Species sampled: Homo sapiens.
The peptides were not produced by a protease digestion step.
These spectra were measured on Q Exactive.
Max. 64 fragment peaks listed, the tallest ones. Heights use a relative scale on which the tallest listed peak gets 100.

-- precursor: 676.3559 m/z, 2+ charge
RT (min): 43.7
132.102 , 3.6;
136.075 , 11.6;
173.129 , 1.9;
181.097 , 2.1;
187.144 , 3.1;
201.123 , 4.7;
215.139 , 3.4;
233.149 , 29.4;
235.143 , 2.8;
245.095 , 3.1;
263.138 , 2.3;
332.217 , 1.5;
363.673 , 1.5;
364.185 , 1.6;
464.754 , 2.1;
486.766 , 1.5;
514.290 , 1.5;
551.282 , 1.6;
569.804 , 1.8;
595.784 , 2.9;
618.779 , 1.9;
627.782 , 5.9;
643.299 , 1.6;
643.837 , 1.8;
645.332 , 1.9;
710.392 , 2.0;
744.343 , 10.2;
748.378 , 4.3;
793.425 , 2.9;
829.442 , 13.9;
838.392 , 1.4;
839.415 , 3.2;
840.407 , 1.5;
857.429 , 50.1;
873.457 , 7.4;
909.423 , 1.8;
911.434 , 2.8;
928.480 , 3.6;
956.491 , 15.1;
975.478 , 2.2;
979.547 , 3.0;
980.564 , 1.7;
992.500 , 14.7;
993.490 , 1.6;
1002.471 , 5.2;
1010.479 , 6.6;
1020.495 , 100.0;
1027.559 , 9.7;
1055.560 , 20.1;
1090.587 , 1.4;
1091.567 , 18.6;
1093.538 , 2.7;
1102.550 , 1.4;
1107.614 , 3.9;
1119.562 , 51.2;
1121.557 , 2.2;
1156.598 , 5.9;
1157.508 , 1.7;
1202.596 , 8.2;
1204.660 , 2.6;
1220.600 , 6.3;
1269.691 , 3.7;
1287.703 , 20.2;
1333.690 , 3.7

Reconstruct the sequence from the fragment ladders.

Neutral precursor mass: 1350.697 Da, from m/z 676.3559 at charge 2+.

With water plus a proton (19.018) as the starting point, the y ladder from the C-terminus reads:
y1 132.102: +113.084 = L/I
y2 233.149: +101.047 = T
y3 332.217: +99.068 = V
y? 979.547: +647.330 = a gap, left open
y? 1107.614: +128.067 = Q
y? 1204.660: +97.046 = P
From the last y ion up to MH+: 147.04 = M(+15.99)

We read the b series from the N-terminus, starting from a proton (1.007):
b2 245.095: +244.088 = possibly D + E, or M(+15.99) + P (order not shown)
b? 643.299: +398.204 = a gap, left open
b? 744.343: +101.044 = T
b? 857.429: +113.086 = L/I
b? 1020.495: +163.066 = Y
b? 1119.562: +99.067 = V
b? 1220.600: +101.038 = T
Step from the last b ion to MH+ less water: 113.09 = L/I

From b 643.299, y 979.547 and the neutral mass: 270.13 = possibly N + R (order not shown)

These steps get as far as M[Oxidation]PQ[270.13 Da]TLYVTL, leaving the gaps open. Each L may be isoleucine.

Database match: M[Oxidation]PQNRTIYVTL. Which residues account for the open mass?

270.13 = NR (calculated 270.144)
Its calculated mass is 1350.697 Da, and the precursor gives 1350.697.

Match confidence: 0.99
Peaks accounted for: 132.102 y1 | 136.075 imm. Y | 173.129 internal VT-CO | 181.097 b2-CH4SO | 201.123 internal VT | 215.139 y2-H2O | 233.149 y2 | 235.143 internal YV-CO | 245.095 b2 | 263.138 internal YV | 332.217 y3 | 363.673 b6-H2O++ | 364.185 internal YVT | 551.282 b9-H2O++ | 643.299 b5 | 710.392 internal PQNRTI | 744.343 b6 | 793.425 b7-CH4SO | 839.415 b7-H2O | 840.407 b7-NH3 | 857.429 b7 | 956.491 b8-CH4SO | 979.547 y8 | 992.500 a8 | 1002.471 b8-H2O | 1020.495 b8 | 1055.560 b9-CH4SO | 1090.587 y9-NH3 | 1091.567 a9 | 1107.614 y9 | 1119.562 b9 | 1202.596 b10-H2O | 1204.660 y10 | 1220.600 b10